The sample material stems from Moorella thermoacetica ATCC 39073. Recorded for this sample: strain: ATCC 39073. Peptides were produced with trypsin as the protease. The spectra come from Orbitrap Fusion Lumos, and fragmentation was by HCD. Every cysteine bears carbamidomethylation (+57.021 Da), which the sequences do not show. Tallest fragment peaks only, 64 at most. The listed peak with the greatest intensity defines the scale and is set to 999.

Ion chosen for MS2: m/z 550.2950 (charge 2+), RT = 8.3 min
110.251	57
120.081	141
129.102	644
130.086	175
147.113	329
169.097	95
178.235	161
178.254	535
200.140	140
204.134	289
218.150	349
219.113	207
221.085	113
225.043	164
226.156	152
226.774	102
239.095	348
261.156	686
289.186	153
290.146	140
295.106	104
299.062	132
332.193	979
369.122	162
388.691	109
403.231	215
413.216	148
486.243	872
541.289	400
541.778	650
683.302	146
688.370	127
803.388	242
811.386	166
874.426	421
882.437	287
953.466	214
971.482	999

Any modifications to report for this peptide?
The answer is no.

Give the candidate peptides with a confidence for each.
KPADQEAAAAK 90%

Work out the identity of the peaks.
y10: 971.482
y10(2+): 486.243
prec-NH3(2+): 541.778
y1-H2O: 129.102
y9: 874.426
prec-H2O(2+): 541.289
y2: 218.150
y1: 147.113
b9: 882.437
y8: 803.388
b10: 953.466
y1-NH3: 130.086
b8: 811.386
y3: 289.186
b2: 226.156
y2-H2O: 200.140
y7: 688.370
internal PA: 169.097